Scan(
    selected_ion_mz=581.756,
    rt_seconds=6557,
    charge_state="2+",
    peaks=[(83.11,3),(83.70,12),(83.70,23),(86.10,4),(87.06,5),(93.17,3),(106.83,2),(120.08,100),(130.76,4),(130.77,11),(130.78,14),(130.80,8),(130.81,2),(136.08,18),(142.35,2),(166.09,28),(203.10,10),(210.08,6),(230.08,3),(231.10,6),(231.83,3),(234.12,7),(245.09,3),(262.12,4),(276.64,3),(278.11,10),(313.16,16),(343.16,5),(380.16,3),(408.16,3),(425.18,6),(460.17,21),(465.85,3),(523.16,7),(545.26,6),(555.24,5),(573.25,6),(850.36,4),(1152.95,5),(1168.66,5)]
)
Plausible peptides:
- TENDIYNFF	99%
Formula: C54H71N11O18; Matched intensity: 68%; Backbone bonds with an ion: 5 of 8; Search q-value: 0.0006
Peak labels:
86.10,imm. L/I
87.06,imm. N
120.08,imm. F
136.08,imm. Y
166.09,y1
203.10,a2
230.08,ND internal
231.10,b2
234.12,NF-CO internal
262.12,NF internal
278.11,YN internal
313.16,y2
343.16,NDI internal
425.18,YNF internal
460.17,b4
545.26,a5
555.24,b5-H2O
573.25,b5
850.36,b7

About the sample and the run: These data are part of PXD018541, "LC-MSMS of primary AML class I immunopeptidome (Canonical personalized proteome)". Sample species: Homo sapiens. Undigested sample; no protease applied. Spectra were acquired on Q Exactive HF.